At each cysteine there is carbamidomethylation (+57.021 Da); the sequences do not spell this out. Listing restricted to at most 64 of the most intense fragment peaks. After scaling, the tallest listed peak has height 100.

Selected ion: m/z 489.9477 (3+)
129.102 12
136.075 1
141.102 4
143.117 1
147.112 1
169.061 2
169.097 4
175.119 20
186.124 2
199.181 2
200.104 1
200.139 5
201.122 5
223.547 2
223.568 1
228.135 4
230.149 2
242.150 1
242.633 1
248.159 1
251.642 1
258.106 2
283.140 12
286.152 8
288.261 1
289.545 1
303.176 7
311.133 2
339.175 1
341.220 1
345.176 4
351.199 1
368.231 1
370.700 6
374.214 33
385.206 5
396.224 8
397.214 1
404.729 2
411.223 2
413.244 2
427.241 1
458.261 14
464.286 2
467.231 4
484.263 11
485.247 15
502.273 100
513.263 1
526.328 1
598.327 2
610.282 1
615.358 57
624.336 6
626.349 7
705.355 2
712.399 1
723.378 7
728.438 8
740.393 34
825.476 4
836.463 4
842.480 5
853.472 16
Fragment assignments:
- 175.119: y1
- 303.176: y2
- 374.214: y3
- 502.273: y4
- 251.642: y4^2
- 615.358: y5
- 728.438: y6
- 842.480: y7
- 230.149: b2
- 345.176: b3
- 458.261: b4
- 626.349: b6
- 740.393: b7
- 370.700: b7^2
- 853.472: b8
- 427.241: b8^2
- 286.152: y2-NH3
- 484.263: y4-H2O
- 485.247: y4-NH3
- 598.327: y5-NH3
- 712.399: a7
- 825.476: a8
- 141.102: PA-CO internal
- 169.097: PA internal
- 200.104: QA internal
- 200.139: NL-CO internal
- 228.135: NL internal
- 242.150: LQ internal
- 283.140: PAN internal
- 341.220: NLL internal
- 396.224: LPAN internal
Putative peptide: TKDLPANLLQAQR - 98%
Molecular formula: C63H110N20O20 | Error: +0.5 ppm | Matched intensity: 83% | Residues whose order the peaks leave open: T1-K2, P5-A6

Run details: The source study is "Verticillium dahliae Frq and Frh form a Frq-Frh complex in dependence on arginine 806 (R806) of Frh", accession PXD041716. The material is from Verticillium dahliae JR2. Experimental condition: strain: JR2; material: mycelium; medium: simulated xylem medium; time: 2 days; extract: GFP pull-down eluate. The enzyme used for digestion was trypsin. The data come from Q Exactive HF. Charge deconvolution was applied to those fragments whose charge was readable.